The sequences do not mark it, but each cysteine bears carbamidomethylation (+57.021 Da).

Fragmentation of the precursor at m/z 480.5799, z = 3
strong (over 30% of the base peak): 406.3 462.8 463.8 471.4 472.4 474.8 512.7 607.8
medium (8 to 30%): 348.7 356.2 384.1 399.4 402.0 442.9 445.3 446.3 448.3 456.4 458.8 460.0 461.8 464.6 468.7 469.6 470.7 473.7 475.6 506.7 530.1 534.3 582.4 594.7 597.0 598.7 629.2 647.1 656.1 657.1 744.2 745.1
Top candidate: KEDSHVDVQVQR (prob. 99%)
Molecular formula: C59H98N20O22
Theoretical neutral mass: 1438.7165 Da
Bond coverage: 8 of 11
Precursor neutral mass: 1438.718 Da
Cleavage: one end was not made by the enzyme
Order not fixed by the main ion series: E2-D3, V10-R12
Annotation: 474.8 [precursor-H2O 3+], 406.3 [b7 2+], 534.3 [y9 2+], 656.1 [y11 2+], 744.2 [y6], 460.0 [b4], 530.1 [y4], 348.7 [b6 2+], 629.2 [y5], 597.0 [b5], 745.1 [y6 isotope], 402.0 [y3], 384.1 [y3-H2O]

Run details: Proteins were digested with trypsin. Spectra were acquired by CID fragmentation. Fragment tolerance: 0.5 m/z.